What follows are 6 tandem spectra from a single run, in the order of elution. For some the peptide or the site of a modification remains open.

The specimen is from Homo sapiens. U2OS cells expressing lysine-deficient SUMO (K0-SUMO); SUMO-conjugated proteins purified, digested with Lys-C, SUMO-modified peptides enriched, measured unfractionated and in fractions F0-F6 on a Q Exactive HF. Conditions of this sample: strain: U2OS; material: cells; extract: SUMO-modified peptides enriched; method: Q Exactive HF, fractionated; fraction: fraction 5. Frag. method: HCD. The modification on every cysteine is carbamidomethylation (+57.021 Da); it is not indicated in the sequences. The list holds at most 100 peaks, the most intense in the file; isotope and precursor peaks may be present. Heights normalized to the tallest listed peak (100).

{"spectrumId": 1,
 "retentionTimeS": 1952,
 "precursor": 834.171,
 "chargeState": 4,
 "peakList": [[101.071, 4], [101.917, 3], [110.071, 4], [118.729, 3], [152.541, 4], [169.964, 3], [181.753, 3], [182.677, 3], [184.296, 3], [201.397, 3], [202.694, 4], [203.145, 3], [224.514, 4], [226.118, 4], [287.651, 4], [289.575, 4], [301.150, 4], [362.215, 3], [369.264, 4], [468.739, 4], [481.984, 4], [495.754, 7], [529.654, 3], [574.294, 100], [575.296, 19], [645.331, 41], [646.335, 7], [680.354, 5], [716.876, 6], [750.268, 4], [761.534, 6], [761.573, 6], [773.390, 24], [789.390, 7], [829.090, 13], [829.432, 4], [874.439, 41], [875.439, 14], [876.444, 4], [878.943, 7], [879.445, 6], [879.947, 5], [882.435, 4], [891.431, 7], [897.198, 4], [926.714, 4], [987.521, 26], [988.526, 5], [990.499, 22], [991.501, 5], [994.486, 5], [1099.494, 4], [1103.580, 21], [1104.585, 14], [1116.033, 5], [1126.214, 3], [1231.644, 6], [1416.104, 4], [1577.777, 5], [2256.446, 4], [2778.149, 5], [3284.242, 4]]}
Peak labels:
| m/z | ion |
|---|---|
| 101.07 | imm(Q) |
| 110.07 | imm(H) |
| 226.12 | PQ internal |
| 287.65 | y5++ |
| 301.15 | TQA internal |
| 495.75 | b9++ |
| 574.29 | y5+ |
| 575.30 | y5+ isotope |
| 645.33 | y6+ |
| 646.34 | y6+ isotope |
| 680.35 | b12++ |
| 773.39 | y7+ |
| 789.39 | b14++ |
| 874.44 | y8+ |
| 875.44 | y8+ isotope |
| 876.44 | y8+ 2nd isotope |
| 878.94 | y17++ |
| 879.45 | y17++ isotope |
| 879.95 | y17++ 2nd isotope |
| 891.43 | b8+ |
| 987.52 | y9+ |
| 988.53 | y9+ isotope |
| 990.50 | b9+ |
| 991.50 | b9+ isotope |
| 1103.58 | b10+ |
| 1104.59 | b10+ isotope |
| 1116.03 | y21++ |
| 1231.64 | b11+ |
| 1577.78 | b14+ |
First choice: LPNHDTNVVIQQAM[+15.9949]PSPQSSSVITQAPSTNR (confidence 90%)
Elemental formula: C139H229N43O50S
Matched intensity: 75%
Cleavages seen: 11 of 30
Observed mass: 3332.655 Da
Residues whose order the peaks leave open: L1-V8, A13-M14, P15-V22, P27-R31

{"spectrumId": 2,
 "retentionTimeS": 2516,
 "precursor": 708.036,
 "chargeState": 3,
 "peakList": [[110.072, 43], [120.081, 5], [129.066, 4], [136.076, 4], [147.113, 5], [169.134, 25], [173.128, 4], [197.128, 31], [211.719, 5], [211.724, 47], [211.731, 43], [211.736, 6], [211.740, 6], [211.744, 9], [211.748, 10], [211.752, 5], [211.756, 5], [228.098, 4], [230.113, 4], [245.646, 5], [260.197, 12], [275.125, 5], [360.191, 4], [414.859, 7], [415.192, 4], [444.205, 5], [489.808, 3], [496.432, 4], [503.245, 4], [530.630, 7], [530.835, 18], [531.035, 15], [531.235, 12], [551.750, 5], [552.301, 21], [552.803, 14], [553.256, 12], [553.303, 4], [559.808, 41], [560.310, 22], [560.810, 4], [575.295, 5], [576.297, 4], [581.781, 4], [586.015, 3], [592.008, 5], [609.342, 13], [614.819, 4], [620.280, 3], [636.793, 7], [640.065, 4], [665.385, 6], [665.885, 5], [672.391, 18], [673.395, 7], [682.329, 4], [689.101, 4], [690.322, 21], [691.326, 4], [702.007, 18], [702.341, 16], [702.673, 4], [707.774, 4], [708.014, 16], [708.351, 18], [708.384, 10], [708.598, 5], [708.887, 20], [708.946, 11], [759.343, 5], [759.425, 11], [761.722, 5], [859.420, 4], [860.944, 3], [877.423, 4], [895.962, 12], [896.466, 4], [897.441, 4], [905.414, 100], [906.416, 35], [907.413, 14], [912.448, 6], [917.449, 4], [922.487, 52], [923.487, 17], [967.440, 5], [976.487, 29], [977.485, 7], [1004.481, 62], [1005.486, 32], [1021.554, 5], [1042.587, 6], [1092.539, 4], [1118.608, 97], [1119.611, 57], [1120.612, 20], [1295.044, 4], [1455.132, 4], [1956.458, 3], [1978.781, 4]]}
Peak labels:
| m/z | ion |
|---|---|
| 136.08 | imm(Y) |
| 147.11 | y1+ |
| 169.13 | VP-CO internal |
| 197.13 | VP internal |
| 260.20 | y2+ |
| 360.19 | PVY internal |
| 444.21 | b8-H2O++ |
| 559.81 | y10++ |
| 560.31 | y10++ isotope |
| 560.81 | y10++ 2nd isotope |
| 575.30 | b5+ |
| 576.30 | b5+ isotope |
| 609.34 | y11++ |
| 672.39 | y6+ |
| 673.40 | y6+ isotope |
| 690.32 | b6+ |
| 691.33 | b6+ isotope |
| 759.34 | b7-H2O+ |
| 759.43 | y7+ |
| 877.42 | a8+ |
| 905.41 | b8+ |
| 906.42 | b8+ isotope |
| 907.41 | b8+ 2nd isotope |
| 922.49 | y8+ |
| 923.49 | y8+ isotope |
| 976.49 | a9+ |
| 977.49 | a9+ isotope |
| 1004.48 | b9+ |
| 1005.49 | b9+ isotope |
| 1021.55 | y9+ |
| 1118.61 | y10+ |
| 1119.61 | y10+ isotope |
| 1120.61 | y10+ 2nd isotope |
First choice: RSLSMDSQVPVYSPSIDLK (confidence 99%)
Elemental formula: C92H152N24O31S
Matched intensity: 57%
Cleavages seen: 10 of 18
Observed mass: 2121.086 Da
Residues whose order the peaks leave open: R1-M5, S7-Q8, P14-D17

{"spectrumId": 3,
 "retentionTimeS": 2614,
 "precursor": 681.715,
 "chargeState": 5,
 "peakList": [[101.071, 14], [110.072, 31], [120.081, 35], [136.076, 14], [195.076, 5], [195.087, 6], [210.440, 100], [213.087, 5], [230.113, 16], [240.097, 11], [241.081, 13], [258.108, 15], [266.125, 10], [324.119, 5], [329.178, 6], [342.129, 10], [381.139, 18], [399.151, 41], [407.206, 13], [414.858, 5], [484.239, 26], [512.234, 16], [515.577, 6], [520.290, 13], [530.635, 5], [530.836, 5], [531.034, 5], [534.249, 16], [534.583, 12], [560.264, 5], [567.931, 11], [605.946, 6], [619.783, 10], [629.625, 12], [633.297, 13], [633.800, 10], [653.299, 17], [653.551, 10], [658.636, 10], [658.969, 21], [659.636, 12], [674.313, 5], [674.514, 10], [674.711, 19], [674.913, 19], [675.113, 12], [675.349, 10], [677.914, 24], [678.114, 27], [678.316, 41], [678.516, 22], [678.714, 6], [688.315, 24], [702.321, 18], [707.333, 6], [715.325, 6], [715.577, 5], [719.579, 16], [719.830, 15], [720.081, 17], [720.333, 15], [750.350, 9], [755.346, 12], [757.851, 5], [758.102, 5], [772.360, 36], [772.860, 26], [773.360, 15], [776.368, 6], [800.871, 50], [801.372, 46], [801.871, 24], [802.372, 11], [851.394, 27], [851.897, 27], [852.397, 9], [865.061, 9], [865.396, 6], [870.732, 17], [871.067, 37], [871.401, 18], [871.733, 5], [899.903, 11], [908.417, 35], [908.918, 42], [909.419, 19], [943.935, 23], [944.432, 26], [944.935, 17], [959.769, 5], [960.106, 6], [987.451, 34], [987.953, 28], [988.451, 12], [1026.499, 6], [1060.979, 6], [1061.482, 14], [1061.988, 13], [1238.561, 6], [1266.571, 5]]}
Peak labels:
| m/z | ion |
|---|---|
| 101.07 | a1+ |
| 110.07 | imm(H) |
| 120.08 | imm(F) |
| 136.08 | imm(Y) |
| 195.09 | GH internal |
| 230.11 | a2+ |
| 240.10 | b2-H2O+ |
| 241.08 | b2-NH3+ |
| 258.11 | b2+ |
| 266.13 | AGH internal |
| 329.18 | y5++ |
| 342.13 | b3-NH3+ |
| 399.15 | b4-NH3+ |
| 407.21 | y3+ |
| 512.23 | b5-NH3+ |
| 520.29 | y4+ |
| 534.25 | y14+++ |
| 534.58 | y14+++ isotope |
| 567.93 | y15+++ |
| 605.95 | y16+++ |
| 619.78 | y10++ |
| 629.63 | y17+++ |
| 658.64 | y18+++ |
| 658.97 | y18+++ isotope |
| 678.11 | precursor-H2O^5 |
| 678.32 | precursor-H2O^5 isotope |
| 678.52 | precursor-H2O^5 2nd isotope |
| 678.71 | precursor-H2O^5 3rd isotope |
| 688.32 | y11++ |
| 715.33 | y12-NH3++ |
| 772.36 | y13++ |
| 772.86 | y13++ isotope |
| 773.36 | y13++ 2nd isotope |
| 776.37 | b8-H2O+ |
| 800.87 | y14++ |
| 801.37 | y14++ isotope |
| 801.87 | y14++ 2nd isotope |
| 802.37 | y14++ 3rd isotope |
| 851.39 | y15++ |
| 851.90 | y15++ isotope |
| 852.40 | y15++ 2nd isotope |
| 871.07 | y23+++ |
| 871.40 | y23+++ isotope |
| 871.73 | y23+++ 2nd isotope |
| 899.90 | y16-NH3++ |
| 908.42 | y16++ |
| 908.92 | y16++ isotope |
| 909.42 | y16++ 2nd isotope |
| 943.94 | y17++ |
| 944.43 | y17++ isotope |
| 944.94 | y17++ 2nd isotope |
| 987.45 | y18++ |
| 987.95 | y18++ isotope |
| 988.45 | y18++ 2nd isotope |
| 1060.98 | y19++ |
| 1061.48 | y19++ isotope |
| 1061.99 | y19++ 2nd isotope |
| 1238.56 | y10+ |
| 1266.57 | b12-H2O+ |
First choice: QETGIAGHPTYQ[+0.9840]FSANTGPAHYMTEGHLTMR (confidence 70%) or QETGIAGHPTYQFSANTGPAHYMTEGHLTMR with an M+1 precursor (confidence 30%)
Observed mass: 3403.539 Da

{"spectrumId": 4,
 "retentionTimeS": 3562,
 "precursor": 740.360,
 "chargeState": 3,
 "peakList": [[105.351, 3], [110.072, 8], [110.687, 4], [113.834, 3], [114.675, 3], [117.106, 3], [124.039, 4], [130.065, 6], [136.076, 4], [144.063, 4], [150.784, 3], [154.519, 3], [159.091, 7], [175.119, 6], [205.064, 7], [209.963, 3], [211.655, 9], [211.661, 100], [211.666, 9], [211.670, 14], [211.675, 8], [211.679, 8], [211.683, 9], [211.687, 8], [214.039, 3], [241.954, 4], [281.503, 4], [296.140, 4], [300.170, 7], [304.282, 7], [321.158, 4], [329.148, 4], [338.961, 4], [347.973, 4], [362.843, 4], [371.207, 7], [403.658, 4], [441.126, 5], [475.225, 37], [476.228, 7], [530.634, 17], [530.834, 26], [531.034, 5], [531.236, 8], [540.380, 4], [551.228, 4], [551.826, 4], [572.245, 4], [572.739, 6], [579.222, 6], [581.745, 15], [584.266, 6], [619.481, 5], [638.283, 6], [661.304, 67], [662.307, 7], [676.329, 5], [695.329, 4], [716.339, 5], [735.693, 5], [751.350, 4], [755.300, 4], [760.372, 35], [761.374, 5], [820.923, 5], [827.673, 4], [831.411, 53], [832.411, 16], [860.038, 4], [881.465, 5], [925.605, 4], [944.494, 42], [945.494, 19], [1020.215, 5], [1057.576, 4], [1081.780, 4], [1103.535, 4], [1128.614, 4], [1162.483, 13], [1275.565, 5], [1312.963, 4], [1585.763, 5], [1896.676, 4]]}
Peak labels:
| m/z | ion |
|---|---|
| 159.09 | imm(W) |
| 175.12 | y1+ |
| 205.06 | b2+ |
| 475.23 | y4+ |
| 476.23 | y4+ isotope |
| 551.23 | a5+ |
| 579.22 | b5+ |
| 584.27 | PAETNA internal |
| 661.30 | y5+ |
| 662.31 | y5+ isotope |
| 760.37 | y6+ |
| 761.37 | y6+ isotope |
| 820.92 | y15++ |
| 831.41 | y7+ |
| 832.41 | y7+ isotope |
| 944.49 | y8+ |
| 945.49 | y8+ isotope |
| 1057.58 | y9+ |
| 1128.61 | y10+ |
| 1162.48 | b11+ |
| 1275.57 | b12+ |
First choice: GM[+15.9949]SWTPAETNALIAVWGNER (confidence 99%)
Elemental formula: C97H147N27O31S
Matched intensity: 44%
Cleavages seen: 10 of 19
Observed mass: 2218.058 Da
Residues whose order the peaks leave open: G1-M2, S3-T5, P6-N10, G17-E19

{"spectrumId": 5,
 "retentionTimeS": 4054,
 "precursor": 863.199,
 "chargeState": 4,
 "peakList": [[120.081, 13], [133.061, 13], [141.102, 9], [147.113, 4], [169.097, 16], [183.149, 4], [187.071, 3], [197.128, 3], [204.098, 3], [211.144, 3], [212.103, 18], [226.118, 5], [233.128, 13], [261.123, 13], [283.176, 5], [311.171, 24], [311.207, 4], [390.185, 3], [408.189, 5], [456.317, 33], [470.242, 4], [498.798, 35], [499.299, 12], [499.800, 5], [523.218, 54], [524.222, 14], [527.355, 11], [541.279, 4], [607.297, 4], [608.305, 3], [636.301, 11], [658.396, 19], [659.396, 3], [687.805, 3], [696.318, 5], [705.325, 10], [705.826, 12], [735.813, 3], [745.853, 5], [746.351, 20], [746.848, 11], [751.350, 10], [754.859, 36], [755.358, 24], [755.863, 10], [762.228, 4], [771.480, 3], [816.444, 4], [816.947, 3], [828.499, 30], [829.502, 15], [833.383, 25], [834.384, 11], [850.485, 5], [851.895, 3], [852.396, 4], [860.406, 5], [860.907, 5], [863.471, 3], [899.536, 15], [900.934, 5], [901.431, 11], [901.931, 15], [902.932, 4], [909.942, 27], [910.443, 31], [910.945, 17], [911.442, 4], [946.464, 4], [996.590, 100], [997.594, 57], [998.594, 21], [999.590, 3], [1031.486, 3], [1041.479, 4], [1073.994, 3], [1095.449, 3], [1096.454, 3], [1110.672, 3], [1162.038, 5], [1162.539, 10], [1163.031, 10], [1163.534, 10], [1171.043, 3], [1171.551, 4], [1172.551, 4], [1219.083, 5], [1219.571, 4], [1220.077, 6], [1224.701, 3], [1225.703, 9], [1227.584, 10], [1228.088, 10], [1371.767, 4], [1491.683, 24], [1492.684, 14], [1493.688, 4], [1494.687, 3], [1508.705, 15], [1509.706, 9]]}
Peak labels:
| m/z | ion |
|---|---|
| 120.08 | imm(F) |
| 141.10 | PA-CO internal |
| 147.11 | y1+ |
| 169.10 | PA internal |
| 183.15 | LP-CO internal |
| 197.13 | VP internal |
| 211.14 | LP internal |
| 212.10 | PN internal |
| 226.12 | PAG internal |
| 233.13 | PY-CO internal |
| 261.12 | PY internal |
| 311.17 | VPN internal |
| 408.19 | PYF internal |
| 456.32 | y4+ |
| 470.24 | PAGLM internal |
| 498.80 | y10++ |
| 499.30 | y10++ isotope |
| 499.80 | y10++ 2nd isotope |
| 523.22 | PYFD internal |
| 524.22 | PYFD internal isotope |
| 527.36 | y5+ |
| 541.28 | PAGLMA internal |
| 636.30 | PYFDL internal |
| 658.40 | y6+ |
| 659.40 | y6+ isotope |
| 696.32 | b13-H2O++ |
| 705.33 | b13++ |
| 705.83 | b13++ isotope |
| 745.85 | b14-H2O++ |
| 746.35 | b14-NH3++ |
| 746.85 | b14-NH3++ isotope |
| 754.86 | b14++ |
| 755.36 | b14++ isotope |
| 755.86 | b14++ 2nd isotope |
| 771.48 | y7+ |
| 816.44 | y15++ |
| 816.95 | y15++ isotope |
| 828.50 | y8+ |
| 829.50 | y8+ isotope |
| 851.90 | b16-NH3++ |
| 852.40 | b16-NH3++ isotope |
| 860.41 | b16++ |
| 860.91 | b16++ isotope |
| 899.54 | y9+ |
| 900.93 | b17-H2O++ |
| 901.43 | b17-NH3++ |
| 901.93 | b17-NH3++ isotope |
| 909.94 | b17++ |
| 910.44 | b17++ isotope |
| 910.95 | b17++ 2nd isotope |
| 911.44 | b17++ 3rd isotope |
| 996.59 | y10+ |
| 997.59 | y10+ isotope |
| 998.59 | y10+ 2nd isotope |
| 999.59 | y10+ 3rd isotope |
| 1031.49 | b19-NH3++ |
| 1095.45 | b10-NH3+ |
| 1096.45 | b10-NH3+ isotope |
| 1162.04 | b21-H2O++ |
| 1162.54 | b21-NH3++ |
| 1163.03 | b21-NH3++ isotope |
| 1163.53 | b21-NH3++ 2nd isotope |
| 1171.04 | b21++ |
| 1171.55 | b21++ isotope |
| 1219.08 | b22-NH3++ |
| 1224.70 | y12+ |
| 1227.58 | b22++ |
| 1228.09 | b22++ isotope |
| 1371.77 | y13+ |
| 1491.68 | b14-NH3+ |
| 1492.68 | b14-NH3+ isotope |
| 1493.69 | b14-NH3+ 2nd isotope |
| 1494.69 | b14-NH3+ 3rd isotope |
| 1508.71 | b14+ |
| 1509.71 | b14+ isotope |
First choice: QGPPHIN[+0.9840]HDDPSLVPNVPYFDLPAGLMAPLVK (confidence 75%) or Q[+0.9840]GPPHINHDDPSLVPNVPYFDLPAGLMAPLVK (confidence 10%)
Positional isomers that this scan does not fully resolve.
Observed mass: 3448.767 Da

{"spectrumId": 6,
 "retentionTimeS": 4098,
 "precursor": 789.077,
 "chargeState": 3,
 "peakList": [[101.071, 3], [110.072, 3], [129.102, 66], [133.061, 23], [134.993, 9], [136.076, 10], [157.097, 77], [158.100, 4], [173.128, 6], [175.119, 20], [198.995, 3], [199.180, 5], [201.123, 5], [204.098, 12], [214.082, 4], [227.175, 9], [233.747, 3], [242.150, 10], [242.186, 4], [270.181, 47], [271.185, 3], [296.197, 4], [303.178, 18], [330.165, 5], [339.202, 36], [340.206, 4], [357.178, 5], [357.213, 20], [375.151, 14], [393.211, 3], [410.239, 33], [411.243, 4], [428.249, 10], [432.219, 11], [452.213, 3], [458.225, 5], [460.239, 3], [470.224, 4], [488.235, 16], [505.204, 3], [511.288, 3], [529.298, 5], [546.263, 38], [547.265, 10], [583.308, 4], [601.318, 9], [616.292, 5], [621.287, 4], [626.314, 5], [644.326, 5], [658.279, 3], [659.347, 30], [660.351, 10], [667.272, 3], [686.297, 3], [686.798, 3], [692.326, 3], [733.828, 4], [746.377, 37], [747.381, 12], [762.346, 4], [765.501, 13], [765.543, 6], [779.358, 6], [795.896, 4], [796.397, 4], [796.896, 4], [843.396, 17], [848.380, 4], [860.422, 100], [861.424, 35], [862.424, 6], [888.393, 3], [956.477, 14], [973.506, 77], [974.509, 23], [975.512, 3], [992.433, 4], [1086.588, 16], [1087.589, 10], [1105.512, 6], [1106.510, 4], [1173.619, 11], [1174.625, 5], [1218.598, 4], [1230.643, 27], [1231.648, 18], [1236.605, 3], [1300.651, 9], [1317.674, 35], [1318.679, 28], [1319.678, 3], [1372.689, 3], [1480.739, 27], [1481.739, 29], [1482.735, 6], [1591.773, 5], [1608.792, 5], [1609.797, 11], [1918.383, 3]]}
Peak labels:
| m/z | ion |
|---|---|
| 101.07 | imm(Q) |
| 129.10 | a1+ |
| 136.08 | imm(Y) |
| 157.10 | b1+ |
| 158.10 | b1+ isotope |
| 173.13 | IS-CO internal |
| 175.12 | y1+ |
| 199.18 | LL-CO internal |
| 201.12 | IS internal |
| 227.18 | LL internal |
| 242.15 | IQ internal |
| 242.19 | a2+ |
| 270.18 | b2+ |
| 271.19 | b2+ isotope |
| 303.18 | y2+ |
| 330.17 | TDI internal |
| 339.20 | b3-H2O+ |
| 340.21 | b3-H2O+ isotope |
| 357.18 | DIQ internal |
| 357.21 | b3+ |
| 375.15 | SATD internal |
| 410.24 | b4-H2O+ |
| 411.24 | b4-H2O+ isotope |
| 428.25 | b4+ |
| 432.22 | y3+ |
| 458.23 | TDIQ internal |
| 511.29 | b5-H2O+ |
| 529.30 | b5+ |
| 546.26 | y4+ |
| 547.27 | y4+ isotope |
| 626.31 | b6-H2O+ |
| 644.33 | b6+ |
| 659.35 | y5+ |
| 660.35 | y5+ isotope |
| 746.38 | y6+ |
| 747.38 | y6+ isotope |
| 795.90 | y14-H2O++ |
| 796.40 | y14-H2O++ isotope |
| 796.90 | y14-H2O++ 2nd isotope |
| 843.40 | y7-NH3+ |
| 860.42 | y7+ |
| 861.42 | y7+ isotope |
| 862.42 | y7+ 2nd isotope |
| 956.48 | y8-NH3+ |
| 973.51 | y8+ |
| 974.51 | y8+ isotope |
| 975.51 | y8+ 2nd isotope |
| 1086.59 | y9+ |
| 1087.59 | y9+ isotope |
| 1173.62 | y10+ |
| 1174.63 | y10+ isotope |
| 1230.64 | y11+ |
| 1231.65 | y11+ isotope |
| 1300.65 | y12-NH3+ |
| 1317.67 | y12+ |
| 1318.68 | y12+ isotope |
| 1319.68 | y12+ 2nd isotope |
| 1480.74 | y13+ |
| 1481.74 | y13+ isotope |
| 1482.74 | y13+ 2nd isotope |
| 1591.77 | y14-NH3+ |
| 1608.79 | y14+ |
First choice: [+43.0058]-LISATDIQYSGSLLNSLNEQR (confidence 99%)
Elemental formula: C100H165N29O37
Matched intensity: 84%
Cleavages seen: 20 of 20
Observed mass: 2364.209 Da
Residues whose order the peaks leave open: none